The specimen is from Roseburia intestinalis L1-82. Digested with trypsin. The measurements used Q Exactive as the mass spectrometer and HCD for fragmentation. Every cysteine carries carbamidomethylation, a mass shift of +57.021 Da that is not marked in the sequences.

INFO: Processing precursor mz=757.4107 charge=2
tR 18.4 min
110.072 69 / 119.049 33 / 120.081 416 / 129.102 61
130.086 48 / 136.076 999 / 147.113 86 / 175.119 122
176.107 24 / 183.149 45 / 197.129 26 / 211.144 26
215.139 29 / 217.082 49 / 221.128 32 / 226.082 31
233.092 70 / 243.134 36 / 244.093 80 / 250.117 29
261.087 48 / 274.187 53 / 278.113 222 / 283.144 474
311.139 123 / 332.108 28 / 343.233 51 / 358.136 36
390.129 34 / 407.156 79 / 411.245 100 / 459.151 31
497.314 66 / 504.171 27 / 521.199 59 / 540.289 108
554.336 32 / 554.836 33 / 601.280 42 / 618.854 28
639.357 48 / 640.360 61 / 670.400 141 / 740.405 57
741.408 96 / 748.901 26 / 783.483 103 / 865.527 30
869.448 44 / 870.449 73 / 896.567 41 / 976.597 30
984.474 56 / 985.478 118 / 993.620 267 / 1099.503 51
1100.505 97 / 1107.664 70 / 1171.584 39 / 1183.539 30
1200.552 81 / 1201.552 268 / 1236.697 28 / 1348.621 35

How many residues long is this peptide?
A total of 13 residues.

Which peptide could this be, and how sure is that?
YNENPIIGRNPVK
How sure: firm

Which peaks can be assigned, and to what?
147.113  y1
343.233  y3
670.400  y6
783.483  y7
896.567  y8
993.620  y9
497.314  y9++
1107.664  y10
554.336  y10++
1236.697  y11
618.854  y11++
278.113  b2
407.156  b3
521.199  b4
1171.584  b10
129.102  y1-H2O
130.086  y1-NH3
976.597  y9-NH3
261.087  b2-NH3
390.129  b3-NH3
504.171  b4-NH3
250.117  a2
748.901  prec-NH3++
183.149  internal-PI-CO
197.129  internal-PV
211.144  internal-PI
226.082  internal-NE-H2O
244.093  internal-NE
358.136  internal-NEN
136.076  Y immonium
554.836  y10++ 13C
Looks chimeric with: YFTDDETVEHVR (2+), giving y1 175.119, y2 274.187, b2 311.139, y3 411.245, y4 540.289, y5 639.357, y6 740.405, y7 869.448, y8 984.474, y9 1099.503, y10 1200.552